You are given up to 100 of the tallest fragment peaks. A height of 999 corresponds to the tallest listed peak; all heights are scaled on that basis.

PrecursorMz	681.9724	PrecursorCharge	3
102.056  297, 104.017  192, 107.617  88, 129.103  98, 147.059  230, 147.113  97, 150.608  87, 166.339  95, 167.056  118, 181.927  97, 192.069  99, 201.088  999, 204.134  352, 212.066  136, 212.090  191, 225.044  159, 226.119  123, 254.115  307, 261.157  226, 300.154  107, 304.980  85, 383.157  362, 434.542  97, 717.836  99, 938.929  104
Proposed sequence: [-17.0265]-QAAEVC[+71.0371]GGGGGGRPDM[+15.9949]AQAGGK
Confidence: tentative
Other contenders: none close
Precursor neutral mass: 2042.895 Da
Annotated peaks: 147.113 -> y1; 204.134 -> y2; 261.157 -> y3; 254.115 -> b3; 383.157 -> b4; 129.103 -> y1-H2O; 226.119 -> a3; 300.154 -> AEV internal; 102.056 -> Imm-E

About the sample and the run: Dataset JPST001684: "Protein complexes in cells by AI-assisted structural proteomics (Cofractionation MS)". The sample derives from Bacillus subtilis subsp. subtilis str. 168. The sample: strain: 168. Enzymatic digestion was performed using trypsin. The instrument in this experiment was Q Exactive.